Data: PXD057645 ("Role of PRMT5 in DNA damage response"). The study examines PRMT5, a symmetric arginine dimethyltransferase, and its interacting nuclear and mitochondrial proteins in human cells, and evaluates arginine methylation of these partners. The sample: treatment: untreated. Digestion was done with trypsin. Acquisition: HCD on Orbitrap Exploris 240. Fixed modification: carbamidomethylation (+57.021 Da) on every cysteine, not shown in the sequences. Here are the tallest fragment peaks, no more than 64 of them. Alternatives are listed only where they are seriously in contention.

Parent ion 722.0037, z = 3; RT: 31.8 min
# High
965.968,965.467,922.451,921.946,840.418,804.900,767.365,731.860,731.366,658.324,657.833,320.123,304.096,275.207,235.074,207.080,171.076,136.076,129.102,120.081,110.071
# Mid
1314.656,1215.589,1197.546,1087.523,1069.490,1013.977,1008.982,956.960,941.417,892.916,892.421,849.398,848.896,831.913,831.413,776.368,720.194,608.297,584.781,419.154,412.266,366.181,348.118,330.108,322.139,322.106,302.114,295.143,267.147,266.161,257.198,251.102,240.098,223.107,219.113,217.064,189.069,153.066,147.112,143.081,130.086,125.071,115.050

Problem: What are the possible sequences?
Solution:
  M(+15.99)SSYAFFVQTCREEHKK (confidence 0.99)

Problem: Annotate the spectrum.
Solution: [(110.071, "imm(H)"), (120.081, "imm(F)"), (129.102, "y1-H2O"), (130.086, "y1-NH3"), (136.076, "imm(Y)"), (147.112, "y1"), (171.076, "b2-CH4SO"), (207.080, "a2"), (217.064, "b2-H2O"), (219.113, "int AF"), (223.107, "int SY-CO"), (235.074, "b2"), (251.102, "int SY"), (257.198, "y2-H2O"), (266.161, "int HK"), (267.147, "int FF-CO"), (275.207, "y2"), (295.143, "int FF"), (304.096, "b3-H2O"), (322.106, "b3"), (322.139, "int SYA"), (366.181, "int AFF"), (412.266, "y3"), (608.297, "y9 2+"), (657.833, "y10 2+"), (731.366, "y11 2+"), (804.900, "y12 2+"), (831.413, "y13-H2O 2+"), (831.913, "y13-NH3 2+"), (840.418, "y13 2+"), (921.946, "y14 2+"), (922.451, "y14 2+ iso1"), (956.960, "y15-NH3 2+"), (965.467, "y15 2+"), (965.968, "y15 2+ iso1"), (1008.982, "y16 2+"), (1087.523, "y8"), (1215.589, "y9"), (1314.656, "y10")]

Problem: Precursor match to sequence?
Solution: The calculated m/z comes out at 722.0032, for an error of +0.7 ppm.

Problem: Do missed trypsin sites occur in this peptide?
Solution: The enzyme failed to cut after R12 and K16, giving a count of 2.

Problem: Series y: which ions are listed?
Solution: y1, y2, y3, y8, y9, y10, y11, y12, y13, y14, y15 and y16.